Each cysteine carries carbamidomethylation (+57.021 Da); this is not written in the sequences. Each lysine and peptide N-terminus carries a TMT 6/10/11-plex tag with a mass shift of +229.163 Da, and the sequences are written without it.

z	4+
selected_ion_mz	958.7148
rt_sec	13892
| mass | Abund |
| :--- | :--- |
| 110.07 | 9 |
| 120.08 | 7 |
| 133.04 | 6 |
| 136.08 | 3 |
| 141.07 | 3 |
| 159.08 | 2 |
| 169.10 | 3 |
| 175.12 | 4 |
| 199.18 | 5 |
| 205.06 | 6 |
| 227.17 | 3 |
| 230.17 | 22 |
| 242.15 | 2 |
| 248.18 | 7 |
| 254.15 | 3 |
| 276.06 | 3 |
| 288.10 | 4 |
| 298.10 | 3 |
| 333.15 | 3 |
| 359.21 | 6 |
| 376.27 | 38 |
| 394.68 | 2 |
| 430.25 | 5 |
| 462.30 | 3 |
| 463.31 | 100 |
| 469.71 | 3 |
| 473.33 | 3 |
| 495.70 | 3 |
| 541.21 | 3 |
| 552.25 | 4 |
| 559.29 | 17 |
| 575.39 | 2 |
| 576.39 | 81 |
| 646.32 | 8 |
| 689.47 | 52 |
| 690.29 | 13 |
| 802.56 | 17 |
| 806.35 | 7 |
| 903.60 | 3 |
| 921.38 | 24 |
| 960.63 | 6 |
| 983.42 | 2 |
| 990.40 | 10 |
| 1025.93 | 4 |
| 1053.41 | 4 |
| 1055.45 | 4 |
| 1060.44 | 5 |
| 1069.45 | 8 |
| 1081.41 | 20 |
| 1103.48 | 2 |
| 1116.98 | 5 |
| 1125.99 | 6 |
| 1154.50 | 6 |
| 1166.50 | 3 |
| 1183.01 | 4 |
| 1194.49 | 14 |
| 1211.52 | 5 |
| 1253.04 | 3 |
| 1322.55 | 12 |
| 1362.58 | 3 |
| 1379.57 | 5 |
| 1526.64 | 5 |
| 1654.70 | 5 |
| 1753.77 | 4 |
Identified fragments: 376.27 y1 +K | 463.31 y2 +S | 576.39 y3 +I | 689.47 y4 +L | 802.56 y5 +L | 903.60 y6 +T | 960.63 y7 +G | 359.21 b1 +E | 430.25 b2 +A | 559.29 b3 +E | 646.32 b4 +S | 806.35 b5 +C | 921.38 b6 +D | 1081.41 b7 +C | 1194.49 b8 +L | 1322.55 b9 +Q | 1379.57 b10 +G | 1526.64 b11 +F | 1654.70 b12 +Q | 1753.77 b13 +V | 1025.93 b15(2+) +CH | 1069.45 b16(2+) +S | 1125.99 b17(2+) +L | 1154.50 b18(2+) +G | 1183.01 b19(2+) +G | 1211.52 b20(2+) +G | 1362.58 b24(2+) | 1060.44 b16-H2O(2+) | 1116.98 b17-H2O(2+) | 1253.04 b21-H2O(2+) | 1053.41 a7 | 1166.50 a8 | 141.07 int(GT-H2O) | 159.08 int(GT) | 199.18 int(LL-CO) | 205.06 int(GM[Oxidation]) | 227.17 int(LL) | 242.15 int(LQ) | 276.06 int(CD) | 298.10 int(CH) | 333.15 int(QGF) | 110.07 H immonium | 120.08 F immonium | 133.04 C(cam) immonium | 230.17 tag ion
Proposed peptide: EAESCDCLQGFQVCHSLGGGTGSGM[Oxidation]GTLLISK at M+1 - 99%
Mods: oxidation on M25
Intensity explained: 88%
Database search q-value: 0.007
Protein match: Tubulin beta-1/beta-2 chain (TUBB1, P04690)
Protein positions: 123-154
Measured neutral mass: 3830.830 Da (M+1 peak)

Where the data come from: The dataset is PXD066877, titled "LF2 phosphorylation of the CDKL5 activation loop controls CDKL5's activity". The sample was sourced from Chlamydomonas reinhardtii. Sample details: method: TMT 6-plex, Q Exactive Plus. For digestion, trypsin was used. Tandem mass spectra were obtained by HCD.